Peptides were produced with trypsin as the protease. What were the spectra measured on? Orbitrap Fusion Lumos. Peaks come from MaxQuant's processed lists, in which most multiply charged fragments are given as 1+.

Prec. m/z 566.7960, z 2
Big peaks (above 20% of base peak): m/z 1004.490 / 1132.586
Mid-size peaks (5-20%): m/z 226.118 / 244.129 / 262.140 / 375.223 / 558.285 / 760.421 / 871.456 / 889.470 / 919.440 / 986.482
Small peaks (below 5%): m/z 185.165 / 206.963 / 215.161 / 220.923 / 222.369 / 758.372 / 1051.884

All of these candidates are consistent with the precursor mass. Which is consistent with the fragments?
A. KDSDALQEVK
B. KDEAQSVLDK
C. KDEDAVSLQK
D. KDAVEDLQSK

B, which is KDEAQSVLDK. Matched b and y ions by option: 6 for A, 9 for B, 5 for C and 4 for D.

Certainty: 0.99
Fragment annotation:
m/z 226.118: b2-H2O
m/z 244.129: b2
m/z 262.140: y2
m/z 375.223: y3
m/z 558.285: prec-NH3^2
m/z 758.372: b7
m/z 760.421: y7
m/z 871.456: b8
m/z 889.470: y8
m/z 986.482: b9
m/z 1004.490: y9
m/z 1132.586: prec